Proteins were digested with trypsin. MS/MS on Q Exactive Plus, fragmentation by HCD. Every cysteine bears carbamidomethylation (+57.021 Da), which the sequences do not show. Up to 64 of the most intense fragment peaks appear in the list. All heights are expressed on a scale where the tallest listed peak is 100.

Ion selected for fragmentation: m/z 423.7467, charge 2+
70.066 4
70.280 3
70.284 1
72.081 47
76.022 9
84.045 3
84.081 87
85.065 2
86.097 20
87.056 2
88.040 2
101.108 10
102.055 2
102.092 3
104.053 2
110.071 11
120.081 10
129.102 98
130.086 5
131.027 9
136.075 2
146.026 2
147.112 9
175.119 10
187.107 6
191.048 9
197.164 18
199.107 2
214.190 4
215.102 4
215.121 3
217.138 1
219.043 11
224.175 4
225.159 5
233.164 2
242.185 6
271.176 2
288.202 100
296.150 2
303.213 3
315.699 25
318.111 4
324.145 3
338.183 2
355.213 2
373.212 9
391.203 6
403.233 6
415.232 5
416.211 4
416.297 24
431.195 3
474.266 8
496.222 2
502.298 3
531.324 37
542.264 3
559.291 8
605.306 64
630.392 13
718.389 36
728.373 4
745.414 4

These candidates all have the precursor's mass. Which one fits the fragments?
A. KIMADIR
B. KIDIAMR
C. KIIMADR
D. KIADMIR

A, peptide KIMADIR. b and y ions with a match: 8 for A, 5 for B, 4 for C and 6 for D.

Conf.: almost certain
Interpreted peaks:
84.08: Imm-K-NH3
86.10: Imm-L/I
88.04: Imm-D
101.11: a1
104.05: Imm-M
175.12: y1
214.19: a2
224.18: b2-H2O
225.16: b2-NH3
242.19: b2
271.18: y2-NH3
288.20: y2
318.11: MAD internal
355.21: b3-H2O
403.23: y3
415.23: p-NH3++
431.20: IMAD internal
474.27: y4
542.26: b5-NH3
559.29: b5
605.31: y5
718.39: y6